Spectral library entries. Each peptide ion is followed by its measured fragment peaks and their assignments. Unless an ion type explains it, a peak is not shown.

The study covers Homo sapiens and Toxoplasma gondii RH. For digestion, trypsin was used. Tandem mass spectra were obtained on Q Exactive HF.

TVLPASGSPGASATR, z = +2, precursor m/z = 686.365
141.103 1.2 = int. PA-28
169.098 1.6 = int. PA
173.129 3.7 = a2
175.119 2.7 = y1
201.124 5.3 = b2
256.129 1.2 = int. PAS
400.184 1.5 = int. PASGS
520.762 4.7 = y12-18^2
529.767 14.8 = y12^2
562.290 1.4 = y6
586.305 3.0 = y13^2
659.350 29.7 = y7
746.384 8.1 = y8
803.405 18.2 = y9
890.435 43.5 = y10
943.458 9.6 = y11-18
961.473 28.8 = y11
1040.506 6.7 = y12-18
1058.525 100.0 = y12
Assignment confidence: very high